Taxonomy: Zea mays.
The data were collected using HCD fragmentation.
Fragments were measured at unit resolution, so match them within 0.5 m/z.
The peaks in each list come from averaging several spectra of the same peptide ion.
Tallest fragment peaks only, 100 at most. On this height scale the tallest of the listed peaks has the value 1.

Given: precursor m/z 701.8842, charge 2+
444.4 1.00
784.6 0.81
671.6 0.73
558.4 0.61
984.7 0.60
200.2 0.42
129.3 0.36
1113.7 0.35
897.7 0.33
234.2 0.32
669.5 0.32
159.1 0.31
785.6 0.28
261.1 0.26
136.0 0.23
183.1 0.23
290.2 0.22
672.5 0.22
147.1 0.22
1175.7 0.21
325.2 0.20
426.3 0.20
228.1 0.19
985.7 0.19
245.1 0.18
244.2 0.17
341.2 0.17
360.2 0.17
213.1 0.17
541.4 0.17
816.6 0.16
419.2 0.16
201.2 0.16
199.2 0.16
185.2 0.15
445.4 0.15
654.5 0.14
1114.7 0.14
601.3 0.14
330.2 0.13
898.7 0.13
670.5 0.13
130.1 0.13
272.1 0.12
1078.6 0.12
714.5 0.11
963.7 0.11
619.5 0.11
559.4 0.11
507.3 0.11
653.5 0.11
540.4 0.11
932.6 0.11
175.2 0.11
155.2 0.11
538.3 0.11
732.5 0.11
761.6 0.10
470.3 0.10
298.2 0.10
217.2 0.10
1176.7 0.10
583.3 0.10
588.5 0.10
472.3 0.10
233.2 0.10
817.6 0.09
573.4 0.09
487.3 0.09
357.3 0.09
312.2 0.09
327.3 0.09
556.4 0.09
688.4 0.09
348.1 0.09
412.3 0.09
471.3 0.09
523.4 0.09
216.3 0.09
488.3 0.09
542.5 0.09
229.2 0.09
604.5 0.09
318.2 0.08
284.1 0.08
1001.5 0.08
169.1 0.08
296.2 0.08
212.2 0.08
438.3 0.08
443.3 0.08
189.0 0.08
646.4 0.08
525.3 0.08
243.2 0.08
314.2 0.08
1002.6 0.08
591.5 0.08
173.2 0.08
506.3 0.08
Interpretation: TGMESLLINPISK
How sure: 0.99
Modifications: none
Chemical formula: C61H107N15O20S
Calculated mass: 1401.7538 Da
Explained intensity: 50%
Bonds covered: 10 of 12
Peak assignments: 129.3 y1-H2O; 147.1 y1; 159.1 b2; 234.2 y2; 272.1 b3-H2O; 290.2 b3; 419.2 b4; 426.3 y4-H2O; 444.4 y4; 445.4 y4 isotope; 506.3 b5; 540.4 y5-H2O; 541.4 y5-NH3; 558.4 y5; 559.4 y5 isotope; 591.5 a6; 601.3 b6-H2O; 653.5 y6-H2O; 654.5 y6-NH3; 671.6 y6; 672.5 y6 isotope; 732.5 b7; 784.6 y7; 785.6 y7 isotope; 897.7 y8; 898.7 y8 isotope; 984.7 y9; 985.7 y9 isotope; 1113.7 y10; 1114.7 y10 isotope